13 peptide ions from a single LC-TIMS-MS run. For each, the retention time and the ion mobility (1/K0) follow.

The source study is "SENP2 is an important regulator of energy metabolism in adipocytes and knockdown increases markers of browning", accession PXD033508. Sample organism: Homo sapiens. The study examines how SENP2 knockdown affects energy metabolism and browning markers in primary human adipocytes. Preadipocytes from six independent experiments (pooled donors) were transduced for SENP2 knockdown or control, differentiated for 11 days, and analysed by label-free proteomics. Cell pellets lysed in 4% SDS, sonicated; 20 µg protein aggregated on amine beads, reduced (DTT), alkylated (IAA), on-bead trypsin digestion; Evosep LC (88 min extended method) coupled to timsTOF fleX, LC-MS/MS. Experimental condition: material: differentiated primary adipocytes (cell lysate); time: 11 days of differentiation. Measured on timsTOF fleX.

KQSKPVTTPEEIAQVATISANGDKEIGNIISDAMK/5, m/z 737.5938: 72.5 min, 1/K0 0.905
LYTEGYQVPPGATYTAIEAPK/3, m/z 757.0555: 40.9 min, 1/K0 1.029
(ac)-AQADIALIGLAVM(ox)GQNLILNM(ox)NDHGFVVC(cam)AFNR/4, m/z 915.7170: 80.8 min, 1/K0 1.081
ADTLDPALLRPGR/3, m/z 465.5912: 29.4 min, 1/K0 0.829
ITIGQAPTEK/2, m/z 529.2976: 9.8 min, 1/K0 0.836
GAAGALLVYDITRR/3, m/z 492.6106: 46.8 min, 1/K0 0.815
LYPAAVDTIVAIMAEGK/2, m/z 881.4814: 80.2 min, 1/K0 1.208
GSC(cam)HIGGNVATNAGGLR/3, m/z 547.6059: 9.4 min, 1/K0 0.783
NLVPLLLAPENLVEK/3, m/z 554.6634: 75.5 min, 1/K0 0.854
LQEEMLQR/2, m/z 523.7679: 12.5 min, 1/K0 0.851
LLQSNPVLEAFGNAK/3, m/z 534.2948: 54.9 min, 1/K0 0.823
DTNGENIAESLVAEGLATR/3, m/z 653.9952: 67.9 min, 1/K0 0.903
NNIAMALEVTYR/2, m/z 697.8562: 47.0 min, 1/K0 0.954